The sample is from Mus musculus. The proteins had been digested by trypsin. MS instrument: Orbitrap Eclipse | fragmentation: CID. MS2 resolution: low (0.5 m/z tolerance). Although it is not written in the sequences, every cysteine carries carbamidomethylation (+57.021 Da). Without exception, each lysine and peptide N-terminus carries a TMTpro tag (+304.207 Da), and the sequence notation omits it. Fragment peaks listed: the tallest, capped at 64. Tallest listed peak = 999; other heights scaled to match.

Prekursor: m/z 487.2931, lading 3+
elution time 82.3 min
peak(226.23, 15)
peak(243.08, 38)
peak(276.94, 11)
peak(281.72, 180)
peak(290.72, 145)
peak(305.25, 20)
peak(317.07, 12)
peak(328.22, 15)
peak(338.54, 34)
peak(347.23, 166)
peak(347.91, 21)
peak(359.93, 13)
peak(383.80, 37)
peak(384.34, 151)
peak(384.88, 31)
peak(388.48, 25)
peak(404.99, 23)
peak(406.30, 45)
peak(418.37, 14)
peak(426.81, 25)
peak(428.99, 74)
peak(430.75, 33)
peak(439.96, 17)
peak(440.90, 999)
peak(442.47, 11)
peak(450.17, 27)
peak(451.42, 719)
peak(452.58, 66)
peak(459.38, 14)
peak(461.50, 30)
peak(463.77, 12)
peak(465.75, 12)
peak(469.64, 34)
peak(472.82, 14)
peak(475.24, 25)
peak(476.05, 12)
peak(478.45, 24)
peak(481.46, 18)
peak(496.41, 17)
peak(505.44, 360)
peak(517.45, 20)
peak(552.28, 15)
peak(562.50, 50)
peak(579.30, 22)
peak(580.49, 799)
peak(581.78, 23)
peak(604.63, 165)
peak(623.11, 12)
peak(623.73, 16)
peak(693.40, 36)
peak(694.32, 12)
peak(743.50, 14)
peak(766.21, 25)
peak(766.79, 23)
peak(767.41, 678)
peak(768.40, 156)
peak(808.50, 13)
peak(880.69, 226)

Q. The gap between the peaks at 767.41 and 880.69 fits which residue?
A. They sit 113.28 apart, and that matches leucine or isoleucine (L/I) (residue mass 113.08).

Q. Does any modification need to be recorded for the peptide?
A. No reportable modification.

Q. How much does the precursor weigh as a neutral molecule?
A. Evaluating 3 × (m/z − 1.00728) gives 1458.857 Da.

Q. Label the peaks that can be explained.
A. 290.72 (y2²⁺); 347.23 (y3²⁺); 384.34 (b4²⁺); 428.99 (y4²⁺); 440.90 (b5²⁺); 451.42 (y1); 452.58 (y1 M+1); 475.24 (b2); 505.44 (b6²⁺); 562.50 (y2-H2O); 580.49 (y2); 604.63 (b3); 693.40 (y3); 694.32 (y3 M+1); 767.41 (b4); 768.40 (b4 M+1); 880.69 (b5)

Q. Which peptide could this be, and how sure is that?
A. IGEYLEK (85%)

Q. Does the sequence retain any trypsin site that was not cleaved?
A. Missed sites: 0.